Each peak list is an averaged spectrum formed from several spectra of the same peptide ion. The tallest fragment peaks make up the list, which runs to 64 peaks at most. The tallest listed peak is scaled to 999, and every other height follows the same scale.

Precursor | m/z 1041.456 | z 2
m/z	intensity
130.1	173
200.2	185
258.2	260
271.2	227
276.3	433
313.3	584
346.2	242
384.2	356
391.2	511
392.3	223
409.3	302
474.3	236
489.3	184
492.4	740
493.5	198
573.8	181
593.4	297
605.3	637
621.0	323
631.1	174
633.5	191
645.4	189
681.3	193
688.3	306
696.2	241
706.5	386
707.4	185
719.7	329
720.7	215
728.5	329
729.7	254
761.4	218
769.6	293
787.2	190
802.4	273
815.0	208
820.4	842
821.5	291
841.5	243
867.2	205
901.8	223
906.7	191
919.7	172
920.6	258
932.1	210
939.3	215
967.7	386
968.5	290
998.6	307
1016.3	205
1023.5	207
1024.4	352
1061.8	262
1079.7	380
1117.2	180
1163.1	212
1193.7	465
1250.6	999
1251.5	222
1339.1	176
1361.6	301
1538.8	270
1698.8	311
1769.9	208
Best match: LAQAC[+57.0215]C[+57.0215]QGNC[+57.0215]VNTLTDEK
Match confidence: very strong
Modified residues: carbamidomethylation on C5, carbamidomethylation on C6 and carbamidomethylation on C10
Formula: C81H136N26O32S3
Theoretical neutral mass: 2080.8976 Da
Explained intensity: 48%
Cleavages seen: 13 of 17
Residues the ladder does not order: L1-Q3, C6-Q7, E17-K18
Peak assignments: 130.1 (y1-NH3); 258.2 (y2-H2O); 276.3 (y2); 313.3 (b3); 384.2 (b4); 391.2 (y3); 474.3 (y4-H2O); 492.4 (y4); 493.5 (y4 M+1); 605.3 (y5); 706.5 (y6); 707.4 (y6 M+1); 802.4 (y7-H2O); 820.4 (y7); 821.5 (y7 M+1); 919.7 (y8); 1079.7 (y9); 1193.7 (y10); 1250.6 (y11); 1251.5 (y11 M+1); 1538.8 (y13); 1698.8 (y14); 1769.9 (y15)

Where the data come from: Species: Zea mays. Ions fragmented via HCD. Fragment masses are of low resolution, good to about 0.5 m/z.